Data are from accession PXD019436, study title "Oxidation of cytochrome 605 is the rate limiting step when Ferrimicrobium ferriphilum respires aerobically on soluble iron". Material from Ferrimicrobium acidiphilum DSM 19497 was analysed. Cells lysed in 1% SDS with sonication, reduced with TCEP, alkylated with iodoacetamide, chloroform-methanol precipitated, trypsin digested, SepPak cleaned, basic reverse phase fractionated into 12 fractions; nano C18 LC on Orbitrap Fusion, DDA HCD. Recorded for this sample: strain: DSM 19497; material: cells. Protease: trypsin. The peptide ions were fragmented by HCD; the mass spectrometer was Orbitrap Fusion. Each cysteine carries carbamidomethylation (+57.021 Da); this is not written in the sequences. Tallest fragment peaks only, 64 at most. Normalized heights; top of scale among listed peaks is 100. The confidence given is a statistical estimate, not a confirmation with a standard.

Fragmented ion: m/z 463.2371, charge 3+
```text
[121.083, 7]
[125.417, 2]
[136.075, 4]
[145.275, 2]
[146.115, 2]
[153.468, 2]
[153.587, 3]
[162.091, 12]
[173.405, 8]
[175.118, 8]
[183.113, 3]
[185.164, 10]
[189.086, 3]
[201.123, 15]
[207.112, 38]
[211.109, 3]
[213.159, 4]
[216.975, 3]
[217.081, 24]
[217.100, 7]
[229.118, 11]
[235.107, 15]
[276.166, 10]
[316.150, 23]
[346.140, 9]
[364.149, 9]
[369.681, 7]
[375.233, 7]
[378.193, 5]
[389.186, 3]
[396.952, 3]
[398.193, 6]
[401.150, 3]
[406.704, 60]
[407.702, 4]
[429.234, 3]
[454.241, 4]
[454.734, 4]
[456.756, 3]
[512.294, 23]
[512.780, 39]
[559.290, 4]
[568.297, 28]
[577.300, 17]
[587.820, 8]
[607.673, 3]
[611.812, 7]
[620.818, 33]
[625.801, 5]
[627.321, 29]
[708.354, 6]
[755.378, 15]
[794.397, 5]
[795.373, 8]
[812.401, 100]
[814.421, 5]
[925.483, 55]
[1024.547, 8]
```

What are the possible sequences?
{"FSEVLGQDHVTR": "99%"}

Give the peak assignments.
y7 at 812.401, y7(2+) at 406.704, y8 at 925.483, y9(2+) at 512.780, a2 at 207.112, y11(2+) at 620.818, y5 at 627.321, y10-H2O(2+) at 568.297, internal SE at 217.081, internal SEV at 316.150, y4 at 512.294, y10(2+) at 577.300, internal VT at 201.123, b2 at 235.107, y6 at 755.378, internal EV at 229.118, y2 at 276.166, internal VL-CO at 185.164, b3-H2O at 346.140, b3 at 364.149, y7-NH3 at 795.373, y9 at 1024.547, y1 at 175.118, y11-H2O(2+) at 611.812, y3 at 375.233, y6-NH3(2+) at 369.681, y7-NH3(2+) at 398.193, y6(2+) at 378.193, internal VL at 213.159, y8-NH3(2+) at 454.734, y8-H2O(2+) at 454.241, internal EV-H2O at 211.109, internal SEVL at 429.234, internal SE-CO at 189.086, internal VT-H2O at 183.113

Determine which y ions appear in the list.
y1, y2, y3, y4, y5, y6, y7, y8, y9, y10 and y11.

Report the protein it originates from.
DNA polymerase III subunit gamma/tau (dnaX2, A0A0D8FWC9), residues 17 to 28.

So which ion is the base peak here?
The signal at m/z 812.401 is annotated y7: the last 7 residues (GQDHVTR), charge 1+.